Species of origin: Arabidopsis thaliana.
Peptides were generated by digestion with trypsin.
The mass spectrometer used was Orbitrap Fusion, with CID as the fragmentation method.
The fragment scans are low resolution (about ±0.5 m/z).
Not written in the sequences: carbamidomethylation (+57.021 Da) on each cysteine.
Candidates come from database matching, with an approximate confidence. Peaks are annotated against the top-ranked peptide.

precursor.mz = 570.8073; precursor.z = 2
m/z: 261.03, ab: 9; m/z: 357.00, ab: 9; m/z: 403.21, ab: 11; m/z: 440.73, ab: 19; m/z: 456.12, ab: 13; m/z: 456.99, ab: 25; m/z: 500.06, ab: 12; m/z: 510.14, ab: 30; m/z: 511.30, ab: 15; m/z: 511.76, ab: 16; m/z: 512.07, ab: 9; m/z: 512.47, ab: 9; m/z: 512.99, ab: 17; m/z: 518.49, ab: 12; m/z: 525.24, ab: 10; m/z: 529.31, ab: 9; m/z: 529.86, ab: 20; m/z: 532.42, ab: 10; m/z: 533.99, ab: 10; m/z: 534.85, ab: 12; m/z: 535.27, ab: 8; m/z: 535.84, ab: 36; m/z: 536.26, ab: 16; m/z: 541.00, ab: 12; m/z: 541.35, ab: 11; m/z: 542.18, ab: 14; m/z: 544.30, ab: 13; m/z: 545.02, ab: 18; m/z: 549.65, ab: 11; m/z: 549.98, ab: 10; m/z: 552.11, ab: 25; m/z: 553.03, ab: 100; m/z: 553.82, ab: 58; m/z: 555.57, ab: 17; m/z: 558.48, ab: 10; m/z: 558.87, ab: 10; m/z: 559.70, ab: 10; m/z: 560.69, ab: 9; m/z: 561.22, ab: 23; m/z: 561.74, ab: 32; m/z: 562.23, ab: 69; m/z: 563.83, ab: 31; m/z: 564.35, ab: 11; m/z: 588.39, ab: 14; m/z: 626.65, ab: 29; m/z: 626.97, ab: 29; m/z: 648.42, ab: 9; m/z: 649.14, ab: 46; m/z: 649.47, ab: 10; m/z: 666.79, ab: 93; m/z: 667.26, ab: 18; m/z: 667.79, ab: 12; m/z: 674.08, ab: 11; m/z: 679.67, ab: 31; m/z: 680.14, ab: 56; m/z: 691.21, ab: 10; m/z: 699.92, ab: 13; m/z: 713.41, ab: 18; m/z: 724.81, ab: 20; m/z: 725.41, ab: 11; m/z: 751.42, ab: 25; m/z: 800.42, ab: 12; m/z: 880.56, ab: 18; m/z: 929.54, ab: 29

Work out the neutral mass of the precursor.
1139.600 Da; that is (m/z − 1.00728) times 2.

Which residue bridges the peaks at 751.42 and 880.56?
Taking the difference yields 129.14, in agreement with glutamate (E), residue mass 129.04.

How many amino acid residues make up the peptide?
Residue count: 9.

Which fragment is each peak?
261.03 (b2); 535.27 (b4-H2O); 562.23 (precursor-H2O 2+); 588.39 (y5); 648.42 (b5-H2O); 751.42 (y6); 880.56 (y7)

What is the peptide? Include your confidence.
FLEYLDKGR
Match probability: 90%

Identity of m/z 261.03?
It is b2 at m/z 261.03: the first 2 residues (FL), charge 1+.

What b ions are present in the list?
b2.

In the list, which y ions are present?
y5, y6 and y7.

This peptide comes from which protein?
ATP-dependent zinc metalloprotease FTSH 8, chloroplastic (FTSH8, Q8W585), residues 90 to 98; it is shared, with other genes numbering 1.